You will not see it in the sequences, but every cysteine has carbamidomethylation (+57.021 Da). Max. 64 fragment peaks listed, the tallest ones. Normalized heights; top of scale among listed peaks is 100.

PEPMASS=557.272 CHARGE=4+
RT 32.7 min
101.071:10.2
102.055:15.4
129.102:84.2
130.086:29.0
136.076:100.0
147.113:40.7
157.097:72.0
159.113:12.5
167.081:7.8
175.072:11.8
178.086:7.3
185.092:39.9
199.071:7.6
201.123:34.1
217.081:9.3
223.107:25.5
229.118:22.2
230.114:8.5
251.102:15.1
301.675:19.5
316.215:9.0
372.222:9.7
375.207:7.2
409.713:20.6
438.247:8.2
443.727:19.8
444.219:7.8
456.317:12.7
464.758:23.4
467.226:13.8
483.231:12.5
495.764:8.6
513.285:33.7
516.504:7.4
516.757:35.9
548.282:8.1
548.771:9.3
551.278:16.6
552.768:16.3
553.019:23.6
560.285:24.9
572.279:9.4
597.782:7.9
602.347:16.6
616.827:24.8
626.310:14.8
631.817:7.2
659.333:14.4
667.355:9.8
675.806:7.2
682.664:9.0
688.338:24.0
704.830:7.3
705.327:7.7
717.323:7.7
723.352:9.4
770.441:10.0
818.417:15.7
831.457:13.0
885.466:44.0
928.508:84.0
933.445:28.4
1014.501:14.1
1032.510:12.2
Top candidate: YSVKDKEDTQVDSEARPMK
Estimated probability: 0.99
Other possibilities: nothing close
Mods: none
Calculated monoisotopic mass: 2225.0634 Da
Matched intensity: 53%
Organism: Homo sapiens
Observed mass: 2225.059 Da
Peak labels: immonium Q = 101.07, immonium E = 102.06, y1-H2O = 129.10, y1-NH3 = 130.09, immonium Y = 136.08, y1 = 147.11, int(DT-H2O) = 199.07, int(DT) = 217.08, a2 = 223.11, int(TQ) = 230.11, b2 = 251.10, y5 2+ = 301.68, int(KDK) = 372.22, y3 = 375.21, y7 2+ = 409.71, int(SEAR) = 444.22, y8 2+ = 467.23, b8 2+ = 483.23, y18 4+ = 516.50, y9 2+ = 516.76, precursor-H2O 4+ = 552.77, precursor-NH3 4+ = 553.02, y10-NH3 2+ = 572.28, b10 2+ = 597.78, y5 = 602.35, y16 3+ = 626.31, y17 3+ = 659.33, y18 3+ = 688.34, b12 2+ = 704.83, b12 2+ 13C = 705.33, y7 = 818.42, y8 = 933.45, y9-H2O = 1014.50, y9 = 1032.51

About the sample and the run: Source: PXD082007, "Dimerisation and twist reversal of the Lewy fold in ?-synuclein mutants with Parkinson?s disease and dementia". In terms of species, the sample is from Homo sapiens. Experimental condition: material: brain; extract: sarkosyl-insoluble fraction; clinical group: Parkinson's disease; method: label-free LC-MS/MS, Q Exactive Plus. The sample was digested using trypsin. Fragmentation was carried out by HCD.